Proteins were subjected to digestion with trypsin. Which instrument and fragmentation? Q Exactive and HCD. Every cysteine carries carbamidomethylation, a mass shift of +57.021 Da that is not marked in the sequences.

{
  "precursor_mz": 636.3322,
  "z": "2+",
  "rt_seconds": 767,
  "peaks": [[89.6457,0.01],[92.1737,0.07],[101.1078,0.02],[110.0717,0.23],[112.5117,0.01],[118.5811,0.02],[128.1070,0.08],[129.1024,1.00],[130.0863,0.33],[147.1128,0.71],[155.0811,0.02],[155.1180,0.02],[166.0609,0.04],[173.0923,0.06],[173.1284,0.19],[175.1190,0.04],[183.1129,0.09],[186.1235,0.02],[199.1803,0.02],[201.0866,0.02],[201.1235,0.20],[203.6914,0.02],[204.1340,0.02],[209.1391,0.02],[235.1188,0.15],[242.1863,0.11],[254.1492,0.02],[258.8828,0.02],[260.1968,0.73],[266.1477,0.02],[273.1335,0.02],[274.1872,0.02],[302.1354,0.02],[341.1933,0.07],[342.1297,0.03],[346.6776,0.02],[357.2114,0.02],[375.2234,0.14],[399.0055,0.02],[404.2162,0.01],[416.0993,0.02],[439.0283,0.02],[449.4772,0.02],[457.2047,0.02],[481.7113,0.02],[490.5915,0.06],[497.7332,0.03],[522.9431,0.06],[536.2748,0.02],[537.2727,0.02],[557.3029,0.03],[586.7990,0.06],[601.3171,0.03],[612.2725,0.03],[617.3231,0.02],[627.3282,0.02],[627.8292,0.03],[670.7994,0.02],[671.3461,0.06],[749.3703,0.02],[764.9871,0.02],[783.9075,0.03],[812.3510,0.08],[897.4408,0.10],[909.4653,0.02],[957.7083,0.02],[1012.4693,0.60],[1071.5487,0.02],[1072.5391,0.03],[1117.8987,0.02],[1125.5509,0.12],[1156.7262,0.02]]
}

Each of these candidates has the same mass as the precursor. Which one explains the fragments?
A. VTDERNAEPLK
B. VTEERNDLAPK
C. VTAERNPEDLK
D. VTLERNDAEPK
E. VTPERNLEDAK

Answer: C
For the b and y ions, the match counts are 8 for A, 6 for B, 13 for C, 6 for D and 6 for E.

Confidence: 0.99
Fragment matches:
- 147.1128: y1
- 260.1968: y2
- 375.2234: y3
- 601.3171: y5
- 1071.5487: y9
- 536.2748: y9^2
- 586.7990: y10^2
- 201.1235: b2
- 557.3029: b5
- 671.3461: b6
- 897.4408: b8
- 1012.4693: b9
- 1125.5509: b10
- 129.1024: y1-H2O
- 130.0863: y1-NH3
- 242.1863: y2-H2O
- 357.2114: y3-H2O
- 183.1129: b2-H2O
- 254.1492: b3-H2O
- 497.7332: b9-H2O^2
- 173.1284: a2
- 627.3282: precursor-H2O^2
- 155.0811: int(TA-H2O)
- 173.0923: int(TA)
- 201.0866: int(AE)
- 302.1354: int(TAE)
- 342.1297: int(PED)
- 101.1078: imm K